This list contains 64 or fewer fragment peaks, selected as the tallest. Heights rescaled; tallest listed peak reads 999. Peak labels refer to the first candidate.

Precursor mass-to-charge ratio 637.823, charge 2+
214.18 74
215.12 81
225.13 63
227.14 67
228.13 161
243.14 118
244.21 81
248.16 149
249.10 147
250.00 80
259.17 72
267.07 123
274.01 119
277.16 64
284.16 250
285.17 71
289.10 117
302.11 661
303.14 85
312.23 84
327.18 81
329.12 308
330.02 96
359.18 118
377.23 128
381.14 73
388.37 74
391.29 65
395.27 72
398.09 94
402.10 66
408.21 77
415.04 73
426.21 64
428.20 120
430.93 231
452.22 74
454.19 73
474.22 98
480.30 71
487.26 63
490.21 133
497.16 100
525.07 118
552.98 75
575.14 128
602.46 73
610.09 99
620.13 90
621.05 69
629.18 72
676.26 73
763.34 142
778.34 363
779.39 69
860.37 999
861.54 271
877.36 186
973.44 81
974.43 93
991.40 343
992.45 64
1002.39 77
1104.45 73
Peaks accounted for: y2-NH3 = 215.12 | a3 = 274.01 | b3-H2O = 284.16 | b3 = 302.11 | y3 = 329.12 | b4-NH3 = 398.09 | b4 = 415.04 | y4 = 428.20 | y8²⁺ = 430.93 | y9²⁺ = 487.26 | y5 = 575.14 | y6 = 676.26 | y7 = 763.34 | y8 = 860.37 | y8 13C = 861.54 | y9 = 973.44
Likeliest peptide: DGELPSTFVPGR (prob. 0.99)
PTMs: none
Chemical formula: C56H87N15O19
Theoretical neutral mass: 1273.6303 Da
Bond coverage: 7 of 11
Neutral mass: 1273.631 Da
Order taken from the database: D1-E3, P10-R12

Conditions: The sample was prepared from Bacillus subtilis subsp. subtilis NCIB 3610 = ATCC 6051 = DSM 10. Sample conditions: strain: NCIB 3610; material: pellicle biofilm cells; time: 32 h. The enzyme used for digestion was trypsin. The method of fragmentation was HCD. Fragment m/z values are accurate only to about 0.5.